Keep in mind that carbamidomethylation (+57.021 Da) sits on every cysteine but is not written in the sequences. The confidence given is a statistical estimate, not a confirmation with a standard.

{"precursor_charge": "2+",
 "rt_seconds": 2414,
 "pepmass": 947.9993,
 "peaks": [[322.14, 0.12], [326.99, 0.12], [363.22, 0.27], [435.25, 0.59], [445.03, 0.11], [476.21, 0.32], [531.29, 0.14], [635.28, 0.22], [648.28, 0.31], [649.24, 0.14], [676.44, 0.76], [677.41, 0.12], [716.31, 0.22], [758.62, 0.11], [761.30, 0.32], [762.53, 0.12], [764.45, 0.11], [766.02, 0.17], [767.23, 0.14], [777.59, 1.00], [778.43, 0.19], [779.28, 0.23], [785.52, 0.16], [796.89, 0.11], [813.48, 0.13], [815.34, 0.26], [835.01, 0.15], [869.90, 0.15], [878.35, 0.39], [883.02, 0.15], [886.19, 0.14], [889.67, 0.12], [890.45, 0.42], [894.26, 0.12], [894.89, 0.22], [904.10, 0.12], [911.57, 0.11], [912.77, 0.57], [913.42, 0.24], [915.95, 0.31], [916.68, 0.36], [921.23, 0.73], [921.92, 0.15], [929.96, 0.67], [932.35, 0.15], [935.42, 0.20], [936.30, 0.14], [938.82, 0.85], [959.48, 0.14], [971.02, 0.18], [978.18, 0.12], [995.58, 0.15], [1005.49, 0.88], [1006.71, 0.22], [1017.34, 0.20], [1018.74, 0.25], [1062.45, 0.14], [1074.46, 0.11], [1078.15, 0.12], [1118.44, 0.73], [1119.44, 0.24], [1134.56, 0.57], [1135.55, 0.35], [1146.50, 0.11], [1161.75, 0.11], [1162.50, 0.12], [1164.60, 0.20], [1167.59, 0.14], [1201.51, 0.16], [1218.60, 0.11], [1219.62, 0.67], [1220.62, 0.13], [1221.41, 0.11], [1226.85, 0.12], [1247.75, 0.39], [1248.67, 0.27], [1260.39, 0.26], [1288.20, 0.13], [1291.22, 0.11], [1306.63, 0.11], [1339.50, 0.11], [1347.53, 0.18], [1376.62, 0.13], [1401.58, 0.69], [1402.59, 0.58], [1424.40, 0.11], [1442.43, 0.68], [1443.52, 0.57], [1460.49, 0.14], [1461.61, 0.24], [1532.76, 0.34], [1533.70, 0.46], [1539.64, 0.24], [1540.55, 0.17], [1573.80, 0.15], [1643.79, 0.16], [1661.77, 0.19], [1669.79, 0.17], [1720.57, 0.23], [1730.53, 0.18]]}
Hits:
- LIEYEIEDITSIIESK | firm, 99%
Mods: none
Formula: C85H139N17O31
Calculated mass: 1893.9823 Da
Share of listed intensity explained: 40%
Backbone bonds with an ion: 12 of 15
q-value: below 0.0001
Precursor neutral mass: 1893.984 Da
Order not fixed by the main ion series: D8-I9, S15-K16
Ions assigned:
- y7+, 777.59
- y9+, 1005.49
- p-H2O++, 938.82
- y6+, 676.44
- b9+, 1118.44
- b10+, 1219.62
- y10+, 1134.56
- y8+ or b7+, 890.45
- y11+, 1247.75
- y10+ 13C, 1135.55
- b13+, 1532.76
- y4+, 476.21
- b6+, 761.30
- b5+, 648.28
- y3+, 363.22
- y11+ 13C, 1248.67
- b9+ 13C, 1119.44
- y13+, 1539.64
- b14+, 1661.77
- y7+ 13C, 778.43
- y13+ 13C, 1540.55
- b10-H2O+, 1201.51
- b14-H2O+, 1643.79
- y14++, 835.01
- b5+ 13C, 649.24
- y12+, 1376.62
- b10+ 13C, 1220.62
- y6+ 13C, 677.41
- b11+, 1306.63

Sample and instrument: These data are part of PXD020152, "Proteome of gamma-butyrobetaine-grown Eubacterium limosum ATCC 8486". The biological source of the sample is Eubacterium limosum. Conditions of this sample: strain: ATCC 8486; genome: CP019962.1; material: cells; treatment: gamma-butyrobetaine as growth substrate; dose: 50 mM; medium: defined anaerobic low salt medium. Digestion: trypsin. MS instrument: Orbitrap Fusion. Fragment masses are of low resolution, good to about 0.5 m/z.